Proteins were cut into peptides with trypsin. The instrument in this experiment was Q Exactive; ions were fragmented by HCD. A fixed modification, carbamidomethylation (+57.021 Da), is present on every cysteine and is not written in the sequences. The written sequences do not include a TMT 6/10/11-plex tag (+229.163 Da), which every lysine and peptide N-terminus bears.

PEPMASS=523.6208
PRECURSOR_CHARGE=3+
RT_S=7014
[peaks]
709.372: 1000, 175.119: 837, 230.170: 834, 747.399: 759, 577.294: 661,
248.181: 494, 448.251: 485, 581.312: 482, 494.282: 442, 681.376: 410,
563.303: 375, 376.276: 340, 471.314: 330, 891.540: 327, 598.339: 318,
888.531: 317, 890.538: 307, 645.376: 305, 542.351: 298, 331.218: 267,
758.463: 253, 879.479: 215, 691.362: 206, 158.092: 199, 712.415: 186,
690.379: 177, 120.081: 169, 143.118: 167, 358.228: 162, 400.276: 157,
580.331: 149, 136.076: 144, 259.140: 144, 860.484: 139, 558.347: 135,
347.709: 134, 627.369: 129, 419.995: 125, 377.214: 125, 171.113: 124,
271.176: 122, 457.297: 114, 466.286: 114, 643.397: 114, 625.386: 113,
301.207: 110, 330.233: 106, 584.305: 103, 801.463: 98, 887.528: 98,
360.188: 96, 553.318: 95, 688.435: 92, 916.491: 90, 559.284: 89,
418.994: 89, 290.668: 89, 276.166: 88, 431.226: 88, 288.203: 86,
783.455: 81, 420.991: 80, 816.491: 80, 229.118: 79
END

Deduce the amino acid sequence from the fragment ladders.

Neutral precursor mass: 1567.841 Da, from m/z 523.6208 at charge 3+.

Starting from water plus a proton (19.018), the y series reads from the C-terminus:
y1 175.119: +156.101 = R
y2 276.166: +101.047 = T
y3 377.214: +101.048 = T
y4 448.251: +71.037 = A
y5 577.294: +129.043 = E
y6 690.379: +113.085 = L/I
y7 747.399: +57.020 = G
y8 860.484: +113.085 = L/I
Remainder from the last y ion to MH+: 708.36 = a stretch of undetermined residues

b series, N-terminal end first, starting from the mass of a proton (1.007):
b1 331.218: +330.211 = T with the terminal +229.16
b2 494.282: +163.064 = Y
b3 581.312: +87.030 = S
b4 709.372: +128.060 = Q
b6 879.479: +170.107 = possibly A + V, or G + L/I (order not shown)

The match is the peptide TYSQIGIEATTR. Its calculated mass is 1567.841 Da. Caveat: nothing in these steps tells L from I.

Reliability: 0.99
Ions assigned: 136.076 immonium Y | 143.118 internal IG-CO | 158.092 y1-NH3 | 171.113 internal IG | 175.119 y1 | 230.170 intact tag | 259.140 y2-NH3 | 276.166 y2 | 331.218 b1 | 360.188 y3-NH3 | 377.214 y3 | 431.226 y4-NH3 | 448.251 y4 | 466.286 a2 | 494.282 b2 | 553.318 a3 | 559.284 y5-H2O | 563.303 b3-H2O | 577.294 y5 | 581.312 b3 | 681.376 a4 | 690.379 y6 | 691.362 b4-H2O | 709.372 b4 | 747.399 y7 | 860.484 y8 | 879.479 b6